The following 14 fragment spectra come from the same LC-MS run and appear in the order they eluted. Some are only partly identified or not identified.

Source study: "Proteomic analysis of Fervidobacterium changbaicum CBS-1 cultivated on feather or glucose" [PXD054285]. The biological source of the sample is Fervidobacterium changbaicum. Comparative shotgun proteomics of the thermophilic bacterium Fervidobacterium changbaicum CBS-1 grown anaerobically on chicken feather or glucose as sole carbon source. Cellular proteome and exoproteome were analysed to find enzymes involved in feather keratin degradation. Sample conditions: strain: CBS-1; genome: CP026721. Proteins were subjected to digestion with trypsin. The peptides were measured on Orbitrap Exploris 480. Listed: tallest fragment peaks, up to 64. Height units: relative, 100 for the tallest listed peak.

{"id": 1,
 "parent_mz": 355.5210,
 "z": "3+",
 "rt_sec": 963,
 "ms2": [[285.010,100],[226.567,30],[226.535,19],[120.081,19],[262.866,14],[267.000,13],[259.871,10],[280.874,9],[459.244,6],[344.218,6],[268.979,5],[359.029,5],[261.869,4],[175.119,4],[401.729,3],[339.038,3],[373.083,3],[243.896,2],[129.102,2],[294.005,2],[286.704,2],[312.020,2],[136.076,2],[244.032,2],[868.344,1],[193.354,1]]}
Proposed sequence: FDDDRLKR
ID confidence: very likely, 90%
Alternatives: none
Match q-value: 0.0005
What each peak is:
120.081 → imm. F
459.244 → y7++
344.218 → y5++
175.119 → y1
401.729 → y6++
286.704 → y4++

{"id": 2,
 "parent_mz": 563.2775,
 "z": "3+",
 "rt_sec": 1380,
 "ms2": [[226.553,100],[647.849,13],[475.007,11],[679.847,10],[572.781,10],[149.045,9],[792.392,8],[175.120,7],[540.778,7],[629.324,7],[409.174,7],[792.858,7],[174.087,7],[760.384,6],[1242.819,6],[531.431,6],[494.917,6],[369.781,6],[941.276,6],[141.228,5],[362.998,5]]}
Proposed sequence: NSQTISEALHEM[+15.9949]RR
ID confidence: very likely, 90%
Alternatives: none
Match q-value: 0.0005
What each peak is:
647.849 → y11-CH4SO++
679.847 → y11++
572.781 → y9++
175.120 → y1
540.778 → y9-CH4SO++
629.324 → y10++
174.087 → a2

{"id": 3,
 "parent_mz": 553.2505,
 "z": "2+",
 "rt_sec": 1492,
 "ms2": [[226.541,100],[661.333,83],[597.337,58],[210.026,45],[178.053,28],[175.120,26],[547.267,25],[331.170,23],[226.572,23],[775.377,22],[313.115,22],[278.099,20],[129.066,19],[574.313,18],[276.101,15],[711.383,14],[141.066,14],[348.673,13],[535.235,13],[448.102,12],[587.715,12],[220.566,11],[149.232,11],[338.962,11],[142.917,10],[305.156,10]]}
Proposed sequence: AGSDNPEM[+15.9949]IR
ID confidence: very likely, 90%
Alternatives: none
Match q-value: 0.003
Protein: Branched-chain amino acid ABC transporter substrate-binding protein (CBS1_07660, A0ABX5QSW6)
Residues: 318-327
What each peak is:
661.333 → y5
597.337 → y5-CH4SO
175.120 → y1
331.170 → y5++
775.377 → y6
313.115 → b4-H2O
129.066 → b2

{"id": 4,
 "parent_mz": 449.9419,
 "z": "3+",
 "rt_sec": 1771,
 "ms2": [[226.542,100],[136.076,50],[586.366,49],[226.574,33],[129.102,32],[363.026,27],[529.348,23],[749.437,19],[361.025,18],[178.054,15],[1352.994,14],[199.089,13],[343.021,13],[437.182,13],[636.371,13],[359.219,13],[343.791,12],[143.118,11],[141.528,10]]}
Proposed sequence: KKLTQYGLQLR
ID confidence: very likely, 90%
Alternatives: none
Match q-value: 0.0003
Protein: Small ribosomal subunit protein uS4 (rpsD, A0ABX5QRS5)
Residues: 48-58
What each peak is:
136.076 → imm. Y
586.366 → y5
129.102 → b2++
529.348 → y4
749.437 → y6

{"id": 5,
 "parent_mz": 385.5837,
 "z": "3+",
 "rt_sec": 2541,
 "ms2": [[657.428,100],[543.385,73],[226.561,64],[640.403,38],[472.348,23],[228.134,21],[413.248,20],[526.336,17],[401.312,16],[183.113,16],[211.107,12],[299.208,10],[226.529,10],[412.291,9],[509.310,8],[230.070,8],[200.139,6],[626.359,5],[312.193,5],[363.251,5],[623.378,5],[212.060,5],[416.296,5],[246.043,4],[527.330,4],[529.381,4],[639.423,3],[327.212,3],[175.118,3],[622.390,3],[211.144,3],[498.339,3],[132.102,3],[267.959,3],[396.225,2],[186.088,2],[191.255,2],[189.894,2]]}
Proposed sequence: RGLIGEILKR
ID confidence: very likely, 90%
Alternatives: none
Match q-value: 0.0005
What each peak is:
200.139 → y3-NH3++
626.359 → b6
416.296 → y3
529.381 → y4
327.212 → b3
175.118 → y1

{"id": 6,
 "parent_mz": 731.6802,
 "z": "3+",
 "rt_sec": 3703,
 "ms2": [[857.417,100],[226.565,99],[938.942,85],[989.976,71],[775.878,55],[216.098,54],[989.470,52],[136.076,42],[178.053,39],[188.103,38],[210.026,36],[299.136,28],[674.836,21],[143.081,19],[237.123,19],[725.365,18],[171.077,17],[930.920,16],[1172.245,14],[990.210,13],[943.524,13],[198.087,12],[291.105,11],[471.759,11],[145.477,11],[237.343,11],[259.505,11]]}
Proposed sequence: NTTYYTTQYDLYAYTRR
ID confidence: very likely, 90%
Alternatives: none
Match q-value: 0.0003
Protein: Ig-like domain (Group 3) (CBS1_04245, A0ABX5QRR5)
Residues: 339-355
What each peak is:
857.417 → y13++
938.942 → y14++
989.976 → y15++ isotope
775.878 → y12++
216.098 → b2
989.470 → y15++
136.076 → imm. Y
188.103 → a2
299.136 → b3-H2O
674.836 → y10++
725.365 → y11++
198.087 → b2-H2O
471.759 → y7++

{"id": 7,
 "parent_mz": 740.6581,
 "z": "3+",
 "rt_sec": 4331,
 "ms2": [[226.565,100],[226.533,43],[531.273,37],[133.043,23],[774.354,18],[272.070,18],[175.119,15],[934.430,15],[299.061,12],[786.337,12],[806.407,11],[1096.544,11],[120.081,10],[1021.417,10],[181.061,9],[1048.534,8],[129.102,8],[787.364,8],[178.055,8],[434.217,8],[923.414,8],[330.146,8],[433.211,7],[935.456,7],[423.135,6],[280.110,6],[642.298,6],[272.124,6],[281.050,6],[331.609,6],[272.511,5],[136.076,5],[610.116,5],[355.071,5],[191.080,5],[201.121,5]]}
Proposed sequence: [-17.0265]-QFAADMTAYMAIHGHSESNR
ID confidence: very likely, 90%
Alternatives: none
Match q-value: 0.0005
What each peak is:
175.119 → y1
120.081 → imm. F
787.364 → y14++
923.414 → y8
330.146 → b3
136.076 → imm. Y

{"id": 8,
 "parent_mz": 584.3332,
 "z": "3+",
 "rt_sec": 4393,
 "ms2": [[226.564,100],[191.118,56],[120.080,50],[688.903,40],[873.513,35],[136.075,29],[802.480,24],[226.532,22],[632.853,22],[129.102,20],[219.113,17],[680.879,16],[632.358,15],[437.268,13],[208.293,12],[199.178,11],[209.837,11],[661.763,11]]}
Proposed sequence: AFGVLGGYIAGKETLVR
ID confidence: very likely, 90%
Alternatives: none
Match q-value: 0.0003
What each peak is:
191.118 → a2
120.080 → imm. F
688.903 → y13++
873.513 → y8
136.075 → imm. Y
802.480 → y7
632.853 → y12++ isotope
219.113 → b2
632.358 → y12++
437.268 → y8++

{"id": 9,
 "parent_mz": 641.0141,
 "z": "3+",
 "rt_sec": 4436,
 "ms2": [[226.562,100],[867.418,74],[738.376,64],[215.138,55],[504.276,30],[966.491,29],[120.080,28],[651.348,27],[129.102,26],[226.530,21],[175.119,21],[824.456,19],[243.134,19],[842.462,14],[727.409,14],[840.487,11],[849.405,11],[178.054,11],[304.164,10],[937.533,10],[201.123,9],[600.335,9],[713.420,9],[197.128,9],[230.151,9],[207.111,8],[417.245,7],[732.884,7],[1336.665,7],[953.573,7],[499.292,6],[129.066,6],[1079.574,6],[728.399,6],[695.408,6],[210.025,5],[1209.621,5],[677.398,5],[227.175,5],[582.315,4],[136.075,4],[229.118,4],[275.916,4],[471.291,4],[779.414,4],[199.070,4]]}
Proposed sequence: EILTKQELVESFSLER
ID confidence: near certain, 99%
Alternatives: none
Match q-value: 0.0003
What each peak is:
867.418 → y7
738.376 → y6
215.138 → a2
504.276 → y4
966.491 → y8
120.080 → imm. F
651.348 → y5
175.119 → y1
824.456 → b7-H2O
243.134 → b2
842.462 → b7
849.405 → y7-H2O
304.164 → y2
937.533 → b8-H2O
201.123 → int(SL)
713.420 → b6
230.151 → int(TK)
417.245 → y3
732.884 → y12++
1336.665 → y11
1079.574 → y9
695.408 → b6-H2O
227.175 → int(IL)
229.118 → int(VE)
471.291 → int(LTKQ)

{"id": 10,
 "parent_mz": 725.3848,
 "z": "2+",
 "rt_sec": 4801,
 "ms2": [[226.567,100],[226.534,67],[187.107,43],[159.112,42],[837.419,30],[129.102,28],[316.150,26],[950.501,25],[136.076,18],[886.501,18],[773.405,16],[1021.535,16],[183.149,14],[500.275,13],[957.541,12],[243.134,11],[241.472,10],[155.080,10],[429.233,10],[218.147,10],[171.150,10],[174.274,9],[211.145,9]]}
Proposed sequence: SVELAISSM[+15.9949]ANLAK
ID confidence: very likely, 90%
Alternatives: none
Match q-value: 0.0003
What each peak is:
187.107 → b2
159.112 → a2
837.419 → y8
129.102 → y1-H2O
316.150 → b3
950.501 → y9
886.501 → y9-CH4SO
1021.535 → y10
500.275 → b5
957.541 → y10-CH4SO
429.233 → b4
218.147 → y2

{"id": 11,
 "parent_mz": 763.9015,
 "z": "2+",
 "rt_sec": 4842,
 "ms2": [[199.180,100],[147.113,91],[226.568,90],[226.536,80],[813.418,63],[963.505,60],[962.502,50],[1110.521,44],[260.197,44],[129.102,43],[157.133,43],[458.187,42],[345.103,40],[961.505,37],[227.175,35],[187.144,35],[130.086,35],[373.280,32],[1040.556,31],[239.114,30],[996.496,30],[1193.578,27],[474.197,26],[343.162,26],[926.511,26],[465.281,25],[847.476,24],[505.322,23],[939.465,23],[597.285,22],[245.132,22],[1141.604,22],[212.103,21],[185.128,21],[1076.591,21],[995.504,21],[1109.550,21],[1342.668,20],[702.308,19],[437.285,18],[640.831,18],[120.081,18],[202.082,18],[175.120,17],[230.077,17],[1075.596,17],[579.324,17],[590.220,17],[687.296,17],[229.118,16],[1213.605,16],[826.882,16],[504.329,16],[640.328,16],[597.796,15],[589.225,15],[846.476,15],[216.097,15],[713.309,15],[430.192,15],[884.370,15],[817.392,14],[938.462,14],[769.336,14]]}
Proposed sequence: ALSNTNLSFSFGIR
ID confidence: very likely, 90%
Alternatives: none
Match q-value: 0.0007
What each peak is:
813.418 → y7
157.133 → a2
1040.556 → y9
926.511 → y8
1141.604 → y10
185.128 → b2
1342.668 → y12
120.081 → imm. F
175.120 → y1
579.324 → y5

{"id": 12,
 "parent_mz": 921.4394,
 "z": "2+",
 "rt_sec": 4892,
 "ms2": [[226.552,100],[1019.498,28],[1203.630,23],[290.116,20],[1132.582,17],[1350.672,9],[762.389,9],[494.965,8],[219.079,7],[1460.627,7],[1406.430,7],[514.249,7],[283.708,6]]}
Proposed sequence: AM[+15.9949]AAMFALGAEGIQMGTR
ID confidence: very likely, 90%
Alternatives: none
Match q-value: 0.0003
Protein: Enoyl-[acyl-carrier-protein] reductase FabK (fabK, A0ABX5QUX9)
Residues: 180-197
What each peak is:
1019.498 → y10
1203.630 → y12
290.116 → b3
1132.582 → y11
1350.672 → y13
762.389 → y7
219.079 → b2

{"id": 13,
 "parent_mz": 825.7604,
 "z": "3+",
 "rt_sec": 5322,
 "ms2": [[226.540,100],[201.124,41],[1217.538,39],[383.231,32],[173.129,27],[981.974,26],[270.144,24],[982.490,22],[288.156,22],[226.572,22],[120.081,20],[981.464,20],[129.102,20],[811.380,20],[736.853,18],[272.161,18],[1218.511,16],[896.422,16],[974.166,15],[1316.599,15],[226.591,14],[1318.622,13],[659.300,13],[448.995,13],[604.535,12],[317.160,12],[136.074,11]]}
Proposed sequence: SLSLLGITAFGVVSC[+57.0215]HTVQNSER
ID confidence: very likely, 90%
Alternatives: none
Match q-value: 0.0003
What each peak is:
201.124 → b2
1217.538 → y10
383.231 → b4-H2O
173.129 → a2
981.974 → y18++ isotope
270.144 → b3-H2O
288.156 → b3
120.081 → imm. F
981.464 → y18++
736.853 → y13++
272.161 → int(GIT)
896.422 → y16++
1316.599 → y11

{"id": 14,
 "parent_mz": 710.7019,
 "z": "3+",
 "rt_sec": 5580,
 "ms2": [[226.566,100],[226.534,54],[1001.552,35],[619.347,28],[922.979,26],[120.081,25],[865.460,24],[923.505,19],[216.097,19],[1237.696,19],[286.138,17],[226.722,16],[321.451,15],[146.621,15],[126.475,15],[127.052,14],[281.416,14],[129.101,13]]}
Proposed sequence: DGIDFMTIHVGITQNVLEK
ID confidence: toss-up, 60%
Alternatives: none
What each peak is:
1001.552 → y9
619.347 → y11++
922.979 → y16++
120.081 → imm. F
865.460 → y15++
1237.696 → y11
286.138 → b3
129.101 → y1-H2O